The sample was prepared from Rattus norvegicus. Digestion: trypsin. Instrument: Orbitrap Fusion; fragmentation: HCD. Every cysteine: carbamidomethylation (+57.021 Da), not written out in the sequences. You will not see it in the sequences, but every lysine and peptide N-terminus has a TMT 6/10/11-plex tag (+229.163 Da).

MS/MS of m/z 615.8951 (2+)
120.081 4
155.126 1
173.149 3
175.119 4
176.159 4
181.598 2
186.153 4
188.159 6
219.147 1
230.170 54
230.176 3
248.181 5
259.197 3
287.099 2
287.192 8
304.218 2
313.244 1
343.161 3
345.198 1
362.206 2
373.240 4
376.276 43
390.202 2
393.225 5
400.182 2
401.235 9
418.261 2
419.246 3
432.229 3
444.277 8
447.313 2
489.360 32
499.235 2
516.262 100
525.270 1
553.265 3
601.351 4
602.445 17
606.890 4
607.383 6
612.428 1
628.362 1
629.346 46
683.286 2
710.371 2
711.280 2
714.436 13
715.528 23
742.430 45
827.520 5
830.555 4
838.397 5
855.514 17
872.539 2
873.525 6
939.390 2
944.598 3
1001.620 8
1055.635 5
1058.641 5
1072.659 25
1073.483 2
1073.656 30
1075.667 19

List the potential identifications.
#1 GNDLLLK: 99%

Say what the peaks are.
- b3, 516.262
- tag ion, 230.170
- b4, 629.346
- b5, 742.430
- y1, 376.276
- y2, 489.360
- y4, 715.528
- b6, 855.514
- y3, 602.445
- a5, 714.436
- b2, 401.235
- b1, 287.192
- precursor-NH3(2+), 607.383
- a6, 827.520
- a4, 601.351
- a2, 373.240
- y5, 830.555
- precursor-H2O(2+), 606.890
- y6, 944.598
- a1, 259.197
- int. NDL, 343.161
- b3-NH3, 499.235